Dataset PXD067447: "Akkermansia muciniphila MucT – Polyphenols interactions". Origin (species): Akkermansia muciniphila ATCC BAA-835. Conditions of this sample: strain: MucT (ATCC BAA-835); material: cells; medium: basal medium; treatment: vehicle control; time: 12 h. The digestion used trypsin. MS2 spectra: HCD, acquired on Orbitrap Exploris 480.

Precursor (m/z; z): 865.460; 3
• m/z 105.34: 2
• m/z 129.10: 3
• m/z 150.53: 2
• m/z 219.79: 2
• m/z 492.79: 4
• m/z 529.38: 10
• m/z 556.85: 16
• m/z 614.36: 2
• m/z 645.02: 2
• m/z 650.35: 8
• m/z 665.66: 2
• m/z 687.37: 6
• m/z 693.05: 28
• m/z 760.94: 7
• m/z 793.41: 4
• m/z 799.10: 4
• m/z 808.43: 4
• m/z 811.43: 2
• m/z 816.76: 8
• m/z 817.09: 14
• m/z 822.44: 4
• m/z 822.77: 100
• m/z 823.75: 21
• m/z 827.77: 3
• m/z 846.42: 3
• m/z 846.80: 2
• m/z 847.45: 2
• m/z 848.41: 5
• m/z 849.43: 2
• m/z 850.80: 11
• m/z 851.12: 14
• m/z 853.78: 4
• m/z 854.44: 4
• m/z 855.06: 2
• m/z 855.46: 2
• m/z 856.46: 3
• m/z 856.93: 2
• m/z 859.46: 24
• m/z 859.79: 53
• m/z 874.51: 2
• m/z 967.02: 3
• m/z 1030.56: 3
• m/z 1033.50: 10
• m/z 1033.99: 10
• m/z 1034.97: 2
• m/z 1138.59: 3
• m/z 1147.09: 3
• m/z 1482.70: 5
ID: LSTTDQTTPEHRDQIRADIIRK
Probability correct: 0.90
Calculated monoisotopic mass: 2593.3572 Da
Share of listed intensity explained: 34%
Cleavages seen: 7 of 21
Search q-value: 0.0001
Protein match: ATP:guanido phosphotransferase (Amuc_0058, B2ULB5)
Protein positions: 325-346
Species: Akkermansia muciniphila
Marked peaks:
129.10: y1-H2O
529.38: y4
556.85: y9++
614.36: y10++
760.94: y12++
827.77: y21+++
848.41: b8
859.46: parent-H2O+++
859.79: parent-NH3+++
1030.56: y17-NH3++
1033.50: b18++
1138.59: y19-NH3++
1147.09: y19++
1482.70: b13